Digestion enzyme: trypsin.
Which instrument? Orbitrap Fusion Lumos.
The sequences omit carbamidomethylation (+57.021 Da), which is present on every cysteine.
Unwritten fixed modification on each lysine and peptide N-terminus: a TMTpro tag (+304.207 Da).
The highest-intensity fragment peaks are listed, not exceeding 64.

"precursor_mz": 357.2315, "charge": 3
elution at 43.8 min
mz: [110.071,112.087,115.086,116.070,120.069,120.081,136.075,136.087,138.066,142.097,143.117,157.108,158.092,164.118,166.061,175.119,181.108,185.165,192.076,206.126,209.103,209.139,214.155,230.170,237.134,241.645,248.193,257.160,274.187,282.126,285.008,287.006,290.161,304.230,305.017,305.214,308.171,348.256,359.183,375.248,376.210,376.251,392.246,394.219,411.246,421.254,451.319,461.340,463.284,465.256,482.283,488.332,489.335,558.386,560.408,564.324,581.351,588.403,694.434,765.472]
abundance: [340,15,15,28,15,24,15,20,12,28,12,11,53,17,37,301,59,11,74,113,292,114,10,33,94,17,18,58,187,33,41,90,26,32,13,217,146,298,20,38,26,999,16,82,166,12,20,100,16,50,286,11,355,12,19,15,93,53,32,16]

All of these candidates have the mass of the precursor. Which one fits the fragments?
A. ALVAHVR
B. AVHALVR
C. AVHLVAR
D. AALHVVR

The peptide is ALVAHVR (A). A count of matched b and y ions gives 11 for A, 4 for B, 3 for C and 4 for D.

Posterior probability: 0.99
Explained peaks: 110.071 is imm(H), 112.087 is imm(R-17), 157.108 is y1-18, 158.092 is y1-17, 175.119 is y1, 181.108 is internal AH-28, 206.126 is y3^2, 209.103 is internal AH, 209.139 is internal HV-28, 237.134 is internal HV, 241.645 is y4^2, 257.160 is y2-17, 274.187 is y2, 305.214 is intact tag, 308.171 is internal VAH, 348.256 is a1, 376.251 is b1, 394.219 is y3-17, 411.246 is y3, 421.254 is internal LVAH, 461.340 is a2, 465.256 is y4-17, 482.283 is y4, 489.335 is b2, 560.408 is a3, 564.324 is y5-17, 581.351 is y5, 588.403 is b3, 694.434 is y6